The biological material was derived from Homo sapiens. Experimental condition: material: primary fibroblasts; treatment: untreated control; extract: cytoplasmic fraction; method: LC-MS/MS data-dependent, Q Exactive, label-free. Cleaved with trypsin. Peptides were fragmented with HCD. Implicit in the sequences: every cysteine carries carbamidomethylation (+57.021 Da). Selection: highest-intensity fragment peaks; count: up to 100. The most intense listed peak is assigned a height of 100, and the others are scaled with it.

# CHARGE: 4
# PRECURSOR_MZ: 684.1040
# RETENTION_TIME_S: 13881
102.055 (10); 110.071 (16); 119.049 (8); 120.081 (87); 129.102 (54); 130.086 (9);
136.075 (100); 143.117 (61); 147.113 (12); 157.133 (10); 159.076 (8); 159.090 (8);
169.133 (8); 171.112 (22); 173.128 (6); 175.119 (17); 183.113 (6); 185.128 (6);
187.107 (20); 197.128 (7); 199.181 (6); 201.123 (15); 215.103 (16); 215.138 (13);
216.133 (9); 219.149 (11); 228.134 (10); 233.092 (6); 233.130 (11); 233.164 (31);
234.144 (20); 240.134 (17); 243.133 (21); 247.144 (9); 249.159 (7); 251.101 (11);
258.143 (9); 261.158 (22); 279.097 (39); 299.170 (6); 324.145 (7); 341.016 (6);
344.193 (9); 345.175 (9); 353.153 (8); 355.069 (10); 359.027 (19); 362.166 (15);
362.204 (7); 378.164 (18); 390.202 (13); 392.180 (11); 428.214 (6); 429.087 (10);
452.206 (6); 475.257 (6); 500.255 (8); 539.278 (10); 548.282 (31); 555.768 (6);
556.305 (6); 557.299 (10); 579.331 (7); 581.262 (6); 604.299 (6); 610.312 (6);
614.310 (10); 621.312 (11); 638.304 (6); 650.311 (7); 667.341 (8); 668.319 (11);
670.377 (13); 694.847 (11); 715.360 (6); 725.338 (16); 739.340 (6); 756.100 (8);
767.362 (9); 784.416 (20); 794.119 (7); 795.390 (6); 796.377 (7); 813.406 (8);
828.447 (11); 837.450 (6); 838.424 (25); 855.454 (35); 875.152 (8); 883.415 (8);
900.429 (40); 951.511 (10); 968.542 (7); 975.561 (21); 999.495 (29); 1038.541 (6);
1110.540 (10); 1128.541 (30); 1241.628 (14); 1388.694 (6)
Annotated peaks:
mz,ion
147.113,y1 +K
234.144,y2 +S
362.204,y3 +Q
548.282,y4 +W
813.406,y6 +QH
900.429,y7 +S
999.495,y8 +V
500.255,y8^2
1128.541,y9 +E
1241.628,y10 +L
621.312,y10^2
1388.694,y11 +F
694.847,y11^2
883.415,y14^2 +YDV
171.112,b2 +AV
557.299,b5 +EKE
670.377,b6 +L
784.416,b7 +N
855.454,b8 +A
968.542,b9 +L
129.102,y1-H2O
130.086,y1-NH3
216.133,y2-H2O
344.193,y3-H2O
345.175,y3-NH3
667.341,y5-H2O
668.319,y5-NH3
795.390,y6-H2O
796.377,y6-NH3
1110.540,y9-H2O
555.768,y9-H2O^2
539.278,b5-H2O
837.450,b8-H2O
838.424,b8-NH3
951.511,b9-NH3
143.117,a2
157.133,internal AL-CO
185.128,internal AL
187.107,internal VS
215.103,internal DV
215.138,internal EL-CO
219.149,internal VF-CO
228.134,internal LN
233.164,internal FL-CO
240.134,internal EK-H2O
243.133,internal EL
247.144,internal VF
251.101,internal YD-CO
258.143,internal EK
261.158,internal FL
279.097,internal YD
299.170,internal LNA
324.145,internal HW
378.164,internal YDV
390.202,internal FLE
392.180,internal LYD
428.214,internal ELNA
452.206,internal QHW
475.257,internal DVFL
102.055,immonium E
110.071,immonium H
120.081,immonium F
136.075,immonium Y
159.090,immonium W
Peptide matches:
* AVEKELNALYDVFLEVSQHWQSK: 99%
Formula: C125H189N31O38
Calculated monoisotopic mass: 2732.3810 Da
Share of listed intensity explained: 78%
Cleavages seen: 16 of 22
Species: Homo sapiens
Measured neutral mass: 2732.387 Da